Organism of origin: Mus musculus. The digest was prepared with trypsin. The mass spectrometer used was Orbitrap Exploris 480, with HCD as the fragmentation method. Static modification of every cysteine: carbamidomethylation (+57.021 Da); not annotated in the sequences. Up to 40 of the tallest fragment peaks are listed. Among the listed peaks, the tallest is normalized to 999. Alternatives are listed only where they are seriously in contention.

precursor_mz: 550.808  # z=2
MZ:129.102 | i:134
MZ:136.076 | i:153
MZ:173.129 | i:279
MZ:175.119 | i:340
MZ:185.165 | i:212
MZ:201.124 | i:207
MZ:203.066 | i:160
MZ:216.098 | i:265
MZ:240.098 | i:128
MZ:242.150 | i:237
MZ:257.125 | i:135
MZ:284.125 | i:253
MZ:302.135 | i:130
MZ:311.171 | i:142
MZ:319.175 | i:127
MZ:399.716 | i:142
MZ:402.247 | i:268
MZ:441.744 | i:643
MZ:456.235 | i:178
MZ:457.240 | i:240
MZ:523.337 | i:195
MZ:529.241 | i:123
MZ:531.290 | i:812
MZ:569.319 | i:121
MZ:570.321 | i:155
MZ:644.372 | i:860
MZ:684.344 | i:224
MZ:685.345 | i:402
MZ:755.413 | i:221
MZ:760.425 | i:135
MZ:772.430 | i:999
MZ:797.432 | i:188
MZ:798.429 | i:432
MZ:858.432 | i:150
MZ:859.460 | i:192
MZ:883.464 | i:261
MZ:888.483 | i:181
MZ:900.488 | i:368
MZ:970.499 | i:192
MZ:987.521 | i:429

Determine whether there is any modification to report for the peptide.
None to report.

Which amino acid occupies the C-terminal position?
Arginine (R).

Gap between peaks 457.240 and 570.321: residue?
Peak-to-peak difference 113.081; matches leucine or isoleucine (L/I), residue mass 113.084.

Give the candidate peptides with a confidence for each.
LSQQIENIR, probability 99%

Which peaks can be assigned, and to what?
[(772.430, "y6+"), (644.372, "y5+"), (531.290, "y4+"), (441.744, "y7-H2O++"), (987.521, "y8+"), (900.488, "y7+"), (175.119, "y1+"), (173.129, "a2+"), (402.247, "y3+"), (216.098, "int SQ"), (883.464, "y7-NH3+"), (457.240, "b4+"), (242.150, "int QI"), (201.124, "b2+"), (970.499, "y8-NH3+"), (570.321, "b5+"), (311.171, "b3-H2O+"), (257.125, "int QQ")]